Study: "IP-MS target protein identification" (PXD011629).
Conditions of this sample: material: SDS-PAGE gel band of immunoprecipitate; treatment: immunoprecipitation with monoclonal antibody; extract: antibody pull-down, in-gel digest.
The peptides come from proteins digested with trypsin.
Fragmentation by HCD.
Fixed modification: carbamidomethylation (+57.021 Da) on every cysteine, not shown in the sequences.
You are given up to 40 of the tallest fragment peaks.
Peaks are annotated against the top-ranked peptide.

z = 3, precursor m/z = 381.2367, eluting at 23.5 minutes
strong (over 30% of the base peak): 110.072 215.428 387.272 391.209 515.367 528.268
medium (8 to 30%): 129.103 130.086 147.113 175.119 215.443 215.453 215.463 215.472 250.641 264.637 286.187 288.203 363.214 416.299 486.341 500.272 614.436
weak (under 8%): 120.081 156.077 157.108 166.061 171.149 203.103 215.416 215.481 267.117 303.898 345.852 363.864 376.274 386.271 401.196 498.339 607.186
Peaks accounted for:
m/z 110.072: imm H
m/z 391.209: b3
m/z 528.268: b4
m/z 515.367: y4
m/z 614.436: y5
m/z 129.103: y1-18
m/z 363.214: a3
m/z 416.299: y3
m/z 500.272: a4
m/z 264.637: b4^2
m/z 147.113: y1
m/z 286.187: y2-17
m/z 130.086: y1-17
m/z 498.339: y4-17
Best match: RYAHVVLRK, 99%
Monoisotopic mass: 1140.6880 Da
Matched intensity: 61%
Bond coverage: 5 of 8
Precursor neutral mass: 1140.688 Da
Residues whose order the peaks leave open: R1-A3, L7-R8